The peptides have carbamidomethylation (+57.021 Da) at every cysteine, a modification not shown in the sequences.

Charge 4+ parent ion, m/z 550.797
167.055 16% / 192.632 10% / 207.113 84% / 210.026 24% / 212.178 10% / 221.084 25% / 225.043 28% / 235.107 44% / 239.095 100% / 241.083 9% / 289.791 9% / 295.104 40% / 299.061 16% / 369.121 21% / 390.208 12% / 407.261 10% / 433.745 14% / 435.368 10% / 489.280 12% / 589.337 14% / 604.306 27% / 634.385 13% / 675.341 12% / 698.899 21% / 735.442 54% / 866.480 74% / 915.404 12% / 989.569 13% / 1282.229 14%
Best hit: IVDRRIASGVTVEEADVQSR - 90%
PTMs: none; Elemental formula: C91H158N30O33; Calculated monoisotopic mass: 2199.1608 Da; Matched intensity: 14%; Bonds covered: 6 of 19; Observed mass: 2199.159 Da; Residues the ladder does not order: I1-V12, Q18-R20
Peaks accounted for: 390.208 [y(3)]; 489.280 [y(4)]; 604.306 [y(5)]; 634.385 [b(12)++]; 675.341 [y(6)]; 698.899 [b(13)++]; 915.404 [y(8)-H2O]

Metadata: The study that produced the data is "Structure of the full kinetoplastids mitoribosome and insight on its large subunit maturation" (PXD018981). Organisms in this study: Leishmania tarentolae and Trypanosoma cruzi cruzi. Protein cleavage by trypsin. The mass spectrometer used for acquisition was Q Exactive.